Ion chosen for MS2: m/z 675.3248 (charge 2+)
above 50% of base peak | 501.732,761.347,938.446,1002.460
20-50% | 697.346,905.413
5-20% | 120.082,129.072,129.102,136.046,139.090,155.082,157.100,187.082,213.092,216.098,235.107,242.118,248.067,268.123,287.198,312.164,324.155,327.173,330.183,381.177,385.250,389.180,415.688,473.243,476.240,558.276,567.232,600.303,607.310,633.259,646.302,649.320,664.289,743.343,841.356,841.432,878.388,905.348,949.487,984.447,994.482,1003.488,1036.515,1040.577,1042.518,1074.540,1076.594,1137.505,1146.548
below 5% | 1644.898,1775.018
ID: FSLPGSPPESM(ox)GK (0.90)
Modifications: oxidation on M11 | Theoretical neutral mass: 1348.6333 Da | Precursor error: +1.3 ppm | Share of listed intensity explained: 60% | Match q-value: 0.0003 | Neutral mass: 1348.635 Da
Labelled peaks:
- immonium F, 120.082
- y1-H2O, 129.102
- internal PG, 155.082
- b2, 235.107
- internal PPE, 324.155
- b3-H2O, 330.183
- y7²⁺, 381.177
- y8-H2O²⁺, 415.688
- y10²⁺, 501.732
- y11²⁺, 558.276
- y6, 664.289
- y7-CH4SO, 697.346
- y7-H2O, 743.343
- y7, 761.347
- y9, 905.413
- y10-H2O, 984.447
- y10, 1002.460

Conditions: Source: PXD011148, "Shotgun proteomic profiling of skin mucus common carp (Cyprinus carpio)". Sample species: Cyprinus carpio. The sample: material: skin mucus; treatment: Ichthyophthirius multifiliis exposure by cohabitation; time: 1 day post-exposure; group: exposed 1 day. Protease for the digest: trypsin. Acquired on TripleTOF 5600.